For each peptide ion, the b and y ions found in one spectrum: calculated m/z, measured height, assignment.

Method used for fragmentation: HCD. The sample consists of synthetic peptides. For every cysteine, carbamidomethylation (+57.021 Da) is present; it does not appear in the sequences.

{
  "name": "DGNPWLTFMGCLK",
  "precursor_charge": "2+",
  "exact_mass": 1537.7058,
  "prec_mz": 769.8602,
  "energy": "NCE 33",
  "peakList": {"147.113": [0.12, "y1"], "173.056": [0.12, "b2"], "260.197": [0.09, "y2"], "287.099": [0.28, "b3"], "384.151": [0.15, "b4"], "420.228": [0.10, "y3"], "477.249": [0.37, "y4"], "570.231": [0.06, "b5"], "578.288": [0.02, "y9 2+"], "608.289": [0.32, "y5"], "626.815": [0.48, "y10 2+"], "683.315": [0.06, "b6"], "683.836": [0.01, "y11 2+"], "755.358": [0.45, "y6"], "784.362": [0.02, "b7"], "856.406": [1.00, "y7"], "931.431": [0.01, "b8"], "969.490": [0.76, "y8"], "1155.569": [0.26, "y9"], "1252.622": [0.32, "y10"]}
}

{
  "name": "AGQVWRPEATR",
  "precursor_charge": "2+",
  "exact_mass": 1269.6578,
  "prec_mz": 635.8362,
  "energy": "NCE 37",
  "peakList": {"129.066": [0.23, "b2"], "175.119": [0.77, "y1"], "257.124": [0.99, "b3"], "276.167": [0.07, "y2"], "347.204": [0.42, "y3"], "356.193": [0.20, "b4"], "365.204": [0.02, "y6 2+"], "458.243": [0.10, "y7 2+"], "476.246": [0.02, "y4"], "507.778": [0.04, "y8 2+"], "542.272": [0.07, "b5"], "571.807": [0.04, "y9 2+"], "573.299": [1.00, "y5"], "600.318": [0.06, "y10 2+"], "698.373": [0.23, "b6"], "729.400": [0.02, "y6"], "915.480": [0.04, "y7"], "924.469": [0.30, "b8"], "995.506": [0.10, "b9"], "1096.553": [0.14, "b10"]}
}

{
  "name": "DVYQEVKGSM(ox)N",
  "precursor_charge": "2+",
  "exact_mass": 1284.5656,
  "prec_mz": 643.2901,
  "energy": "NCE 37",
  "peakList": {"133.061": [0.56, "y1"], "215.103": [0.92, "b2"], "280.096": [0.37, "y2"], "367.128": [0.09, "y3"], "378.166": [0.20, "b3"], "424.150": [0.18, "y4"], "506.225": [0.06, "b4"], "552.245": [1.00, "y5"], "635.267": [0.14, "b5"], "651.313": [0.60, "y6"], "734.336": [0.02, "b6"], "780.356": [0.64, "y7"], "908.414": [0.14, "y8"], "919.452": [0.02, "b8"], "1071.478": [0.09, "y9"]}
}

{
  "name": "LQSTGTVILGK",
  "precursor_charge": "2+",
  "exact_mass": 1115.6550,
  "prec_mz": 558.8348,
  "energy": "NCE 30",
  "peakList": {"147.113": [0.11, "y1"], "204.134": [0.14, "y2"], "242.150": [0.59, "b2"], "317.218": [0.20, "y3"], "329.182": [0.07, "b3"], "394.747": [0.01, "y8 2+"], "430.302": [0.12, "y4"], "502.293": [0.03, "y10 2+"], "529.371": [0.04, "y5"], "588.299": [0.01, "b6"], "630.419": [0.03, "y6"], "687.440": [0.12, "y7"], "788.488": [0.16, "y8"], "875.520": [1.00, "y9"], "1003.578": [0.03, "y10"]}
}

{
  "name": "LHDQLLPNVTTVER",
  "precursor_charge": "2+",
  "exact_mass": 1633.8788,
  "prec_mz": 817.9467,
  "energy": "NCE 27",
  "peakList": {"251.150": [0.38, "b2"], "304.162": [0.07, "y2"], "366.177": [0.13, "b3"], "494.236": [0.09, "b4"], "607.320": [0.36, "b5"], "720.404": [0.34, "b6"], "761.405": [0.30, "y13 2+"], "818.437": [0.57, "y7"], "915.489": [1.00, "y8"], "1028.573": [0.33, "y9"], "1141.658": [0.16, "y10"], "1269.716": [0.11, "y11"], "1384.743": [0.53, "y12"]}
}

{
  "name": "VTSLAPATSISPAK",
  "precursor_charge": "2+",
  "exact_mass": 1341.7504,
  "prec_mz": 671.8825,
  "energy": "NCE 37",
  "peakList": {"147.113": [0.06, "y1"], "201.123": [0.43, "b2"], "218.150": [0.06, "y2"], "288.155": [0.10, "b3"], "315.203": [0.40, "y3"], "401.239": [0.04, "b4"], "402.235": [0.55, "y4"], "436.248": [0.18, "y9 2+"], "471.766": [0.02, "y10 2+"], "472.277": [0.04, "b5"], "515.319": [0.08, "y5"], "602.351": [0.11, "y6"], "703.398": [0.17, "y7"], "741.414": [0.01, "b8"], "774.436": [0.10, "y8"], "828.446": [0.01, "b9"], "871.488": [1.00, "y9"], "942.525": [0.25, "y10"], "1055.609": [0.05, "y11"], "1142.642": [0.10, "y12"], "1243.689": [0.02, "y13"]}
}

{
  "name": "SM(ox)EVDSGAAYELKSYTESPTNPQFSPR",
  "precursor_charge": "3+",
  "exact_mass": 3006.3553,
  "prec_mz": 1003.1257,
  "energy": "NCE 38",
  "peakList": {"175.119": [0.25, "y1"], "235.075": [1.00, "b2"], "272.172": [0.25, "y2"], "359.204": [0.19, "y3"], "364.117": [0.63, "b3"], "463.186": [0.08, "b4"], "506.272": [0.16, "y4"], "578.213": [0.04, "b5"], "634.331": [0.08, "y5"], "731.383": [0.69, "y6"], "845.426": [0.17, "y7"], "946.474": [0.12, "y8"], "1043.527": [0.57, "y9"], "1130.559": [0.44, "y10"], "1259.601": [0.16, "y11"], "1360.649": [0.23, "y12"], "1523.713": [0.14, "y13"], "1610.745": [0.28, "y14"], "1738.839": [0.10, "y15"]}
}

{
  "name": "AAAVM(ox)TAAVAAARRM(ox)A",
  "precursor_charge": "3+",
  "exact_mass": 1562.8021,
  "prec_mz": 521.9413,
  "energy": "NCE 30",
  "peakList": {"143.081": [0.32, "b2"], "214.119": [0.30, "b3"], "313.187": [0.06, "b4"], "393.191": [0.06, "y3"], "466.758": [0.08, "y9 2+"], "502.277": [0.18, "y10 2+"], "552.801": [0.55, "y11 2+"], "561.270": [0.31, "b6"], "626.318": [1.00, "y12 2+"], "675.853": [0.43, "y13 2+"], "711.371": [0.60, "y14 2+"], "746.890": [0.06, "y15 2+"]}
}

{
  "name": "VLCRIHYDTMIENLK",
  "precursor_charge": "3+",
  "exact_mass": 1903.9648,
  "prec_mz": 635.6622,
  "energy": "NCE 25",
  "peakList": {"147.113": [0.29, "y1"], "213.160": [0.15, "b2"], "260.197": [0.09, "y2"], "374.240": [0.12, "y3"], "390.221": [0.70, "b6 2+"], "471.753": [0.37, "b7 2+"], "503.282": [0.15, "y4"], "529.266": [0.62, "b8 2+"], "563.776": [0.04, "y9 2+"], "579.790": [0.30, "b9 2+"], "616.366": [0.25, "y5"], "632.306": [0.19, "y10 2+"], "642.376": [0.14, "b5"], "645.310": [0.24, "b10 2+"], "701.852": [0.22, "b11 2+"], "747.407": [0.19, "y6"], "766.373": [0.34, "b12 2+"], "779.435": [0.37, "b6"], "823.395": [0.42, "b13 2+"], "846.913": [1.00, "y13 2+"], "848.455": [0.36, "y7"], "879.937": [0.16, "b14 2+"], "903.456": [0.46, "y14 2+"], "963.482": [0.45, "y8"], "1057.525": [0.03, "b8"], "1126.545": [0.29, "y9"]}
}

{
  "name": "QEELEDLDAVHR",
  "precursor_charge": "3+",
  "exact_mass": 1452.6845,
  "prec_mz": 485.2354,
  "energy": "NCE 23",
  "peakList": {"156.593": [0.02, "y2 2+"], "175.119": [0.12, "y1"], "206.127": [0.04, "y3 2+"], "241.645": [0.15, "y4 2+"], "258.108": [0.06, "b2"], "299.159": [0.17, "y5 2+"], "312.178": [0.22, "y2"], "355.701": [0.25, "y6 2+"], "387.151": [0.03, "b3"], "411.246": [0.22, "y3"], "413.214": [0.53, "y7 2+"], "477.736": [1.00, "y8 2+"], "482.283": [0.28, "y4"], "500.235": [0.04, "b4"], "534.278": [0.57, "y9 2+"], "597.310": [0.46, "y5"], "598.799": [0.45, "y10 2+"], "629.278": [0.04, "b5"], "663.320": [0.08, "y11 2+"], "744.305": [0.13, "b6"], "825.421": [0.09, "y7"], "972.416": [0.03, "b8"]}
}

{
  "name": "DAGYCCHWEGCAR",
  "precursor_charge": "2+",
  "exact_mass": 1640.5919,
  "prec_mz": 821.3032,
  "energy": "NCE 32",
  "peakList": {"175.119": [0.20, "y1"], "187.071": [0.13, "b2"], "244.093": [0.29, "b3"], "458.198": [0.15, "y7 2+"], "463.208": [0.51, "y4"], "538.213": [0.09, "y8 2+"], "592.251": [0.55, "y5"], "618.229": [0.45, "y9 2+"], "699.760": [0.26, "y10 2+"], "728.271": [0.51, "y11 2+"], "763.790": [0.37, "y12 2+"], "778.330": [1.00, "y6"], "864.276": [0.20, "b7"], "915.389": [0.57, "y7"], "1050.356": [0.14, "b8"], "1075.420": [0.55, "y8"], "1235.450": [0.40, "y9"]}
}

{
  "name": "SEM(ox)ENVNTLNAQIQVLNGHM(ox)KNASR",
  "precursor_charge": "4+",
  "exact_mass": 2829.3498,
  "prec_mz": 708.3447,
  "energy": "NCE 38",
  "peakList": {"175.119": [0.66, "y1"], "217.082": [0.66, "b2"], "262.151": [0.21, "y2"], "333.188": [0.27, "y3"], "364.117": [0.37, "b3"], "430.214": [0.22, "y7 2+"], "447.231": [0.47, "y4"], "458.725": [0.18, "y8 2+"], "493.160": [0.28, "b4"], "515.746": [0.33, "y9 2+"], "572.288": [0.51, "y10 2+"], "575.326": [0.60, "y5"], "607.203": [0.53, "b5"], "621.822": [0.51, "y11 2+"], "637.339": [0.17, "y17 3+"], "685.852": [0.68, "y12 2+"], "706.271": [1.00, "b6"], "722.361": [0.22, "y6"], "742.394": [0.75, "y13 2+"], "806.423": [0.30, "y14 2+"], "820.314": [0.11, "b7"], "841.941": [0.19, "y15 2+"], "859.420": [0.27, "y7"], "898.963": [0.31, "y16 2+"], "916.442": [0.48, "y8"], "921.362": [0.25, "b8"], "1030.485": [0.55, "y9"], "1143.569": [0.51, "y10"], "1242.637": [0.30, "y11"], "1370.696": [0.18, "y12"]}
}